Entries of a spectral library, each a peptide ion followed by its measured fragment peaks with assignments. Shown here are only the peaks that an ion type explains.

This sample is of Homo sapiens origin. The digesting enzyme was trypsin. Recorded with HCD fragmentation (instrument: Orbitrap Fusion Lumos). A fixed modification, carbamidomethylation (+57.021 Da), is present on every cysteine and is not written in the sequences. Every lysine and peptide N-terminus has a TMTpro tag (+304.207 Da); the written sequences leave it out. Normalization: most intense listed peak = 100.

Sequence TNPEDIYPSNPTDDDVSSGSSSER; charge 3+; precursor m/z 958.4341
136.075/26 "imm Y"
157.097/2 "internal PS-CO"
167.081/3 "internal PS-H2O"
171.112/2 "internal PT-CO"
175.119/5 "y1+"
185.092/3 "internal PS"
199.107/3 "internal PT"
227.102/2 "internal PE"
281.124/9 "internal PSN-H2O"
296.123/1 "internal PTD-H2O"
299.134/10 "internal PSN"
304.161/2 "y2+"
305.214/1 "cleaved tag"
314.134/2 "internal PTD"
324.119/2 "internal PED-H2O"
342.129/23 "internal PED"
348.155/1 "internal YPS"
391.193/3 "y3+"
406.262/6 "b1+"
429.161/3 "internal PTDD"
455.213/1 "internal PEDI"
456.173/1 "internal NPED"
462.198/3 "internal YPSN"
478.225/3 "y4+"
492.310/2 "a2+"
502.295/2 "b2-H2O+"
520.305/52 "b2+"
544.188/6 "internal PTDDD"
565.257/3 "y5+"
612.261/2 "internal PSNPTD"
622.278/7 "y6+"
643.256/1 "internal PTDDDV"
709.311/9 "y7+"
710.793/1 "y14-H2O++"
718.407/1 "a4+"
719.800/7 "y14++"
746.400/9 "b4+"
776.822/1 "y15++"
778.331/1 "y8-H2O+"
796.342/27 "y8+"
843.416/1 "b5-H2O+"
844.406/1 "b5-NH3+"
860.356/2 "y17-NH3++"
861.427/100 "b5+"
868.863/3 "y17++"
869.364/5 "y17++ M+1"
895.411/21 "y9+"
941.385/2 "y18-H2O++"
946.516/4 "a6+"
950.394/2 "y18++"
956.501/1 "b6-H2O+"
974.511/53 "b6+"
992.429/1 "y10-H2O+"
1010.438/17 "y10+"
1107.457/1 "y11-H2O+"
1109.579/7 "a7+"
1119.566/2 "b7-H2O+"
1125.465/14 "y11+"
1137.574/34 "b7+"
1240.492/11 "y12+"
1323.532/1 "y13-H2O+"
1341.539/8 "y13+"
1420.583/5 "y14-H2O+"
1435.702/2 "b10+"
1436.704/2 "b10+ M+1"
1438.593/30 "y14+"
1552.634/3 "y15+"
1639.667/4 "y16+"
1718.708/2 "y17-H2O+"
1719.708/2 "y17-NH3+"
1736.719/14 "y17+"
1737.721/16 "y17+ M+1"
Conf.: near certain, 99%

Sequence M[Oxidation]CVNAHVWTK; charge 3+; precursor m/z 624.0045
110.071/66 "imm H"
181.108/6 "internal AH-CO"
209.103/3 "internal AH"
209.139/9 "internal HV-CO"
214.118/1 "internal VN"
237.134/6 "internal HV"
305.214/7 "cleaved tag"
308.171/3 "internal AHV"
374.148/2 "internal CVN"
422.215/2 "internal VNAH"
451.319/35 "y1+"
452.249/7 "b1+"
487.790/4 "y5++"
517.247/38 "b6++"
534.356/2 "y2-H2O+"
548.281/7 "b2-CH4SO+"
552.367/48 "y2+"
566.781/7 "b7++"
602.670/16 "precursor-CH4SO+++"
612.280/8 "b2+"
647.350/6 "b3-CH4SO+"
683.354/2 "a3+"
711.348/9 "b3+"
720.435/4 "y3-H2O+"
738.446/100 "y3+"
761.392/16 "b4-CH4SO+"
819.505/2 "y4-H2O+"
825.390/20 "b4+"
832.429/43 "b5-CH4SO+"
837.514/35 "y4+"
868.432/6 "a5+"
896.427/57 "b5+"
969.486/7 "b6-CH4SO+"
974.572/7 "y5+"
1033.486/5 "b6+"
1045.607/3 "y6+"
1068.556/3 "b7-CH4SO+"
1132.551/1 "b7+"
1159.652/2 "y7+"
Conf.: near certain, 99%

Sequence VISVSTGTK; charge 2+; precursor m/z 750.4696
305.214/24 "cleaved tag"
376.288/30 "a1+"
404.283/100 "b1+"
451.320/39 "y1+"
489.373/4 "a2+"
517.367/50 "b2+"
552.368/11 "y2+"
586.388/8 "b3-H2O+"
604.399/40 "b3+"
609.389/34 "y3+"
675.473/10 "a4+"
685.457/15 "b4-H2O+"
703.468/31 "b4+"
710.437/33 "y4+"
741.465/10 "precursor-H2O++"
762.502/2 "a5+"
772.489/4 "b5-H2O+"
779.458/4 "y5-H2O+"
790.500/22 "b5+"
797.469/66 "y5+"
873.536/12 "b6-H2O+"
878.529/2 "y6-H2O+"
891.548/8 "b6+"
896.538/21 "y6+"
930.555/4 "b7-H2O+"
948.569/8 "b7+"
965.558/6 "y7-H2O+"
983.569/61 "y7+"
1021.622/4 "a8+"
1049.616/12 "b8+"
1078.640/4 "y8-H2O+"
1096.653/54 "y8+"
Conf.: near certain, 99%

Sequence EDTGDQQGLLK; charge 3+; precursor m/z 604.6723
158.092/2 "internal QG-CO"
173.055/3 "internal GD"
186.087/4 "internal QG"
244.093/8 "internal DQ"
256.093/2 "internal DTG-H2O"
257.124/3 "internal QQ"
274.103/4 "internal DTG"
282.705/2 "y2++"
299.171/3 "internal QGL"
301.114/2 "internal GDQ"
305.214/8 "cleaved tag"
314.146/2 "internal QQG"
389.130/2 "internal DTGD"
434.257/16 "b1+"
451.320/100 "y1+"
531.274/2 "b2-H2O+"
549.284/35 "b2+"
564.404/100 "y2+"
622.337/2 "a3+"
632.322/5 "b3-H2O+"
650.332/28 "b3+"
677.489/15 "y3+"
689.343/8 "b4-H2O+"
707.354/36 "b4+"
734.510/41 "y4+"
804.370/6 "b5-H2O+"
822.381/67 "b5+"
845.543/4 "y5-NH3+"
862.569/4 "y5+"
922.445/5 "a6+"
932.428/3 "b6-H2O+"
950.439/31 "b6+"
1078.498/5 "b7+"
1117.509/2 "b8-H2O+"
1118.493/5 "b8-NH3+"
1135.519/20 "b8+"
1248.603/2 "b9+"
Conf.: near certain, 99%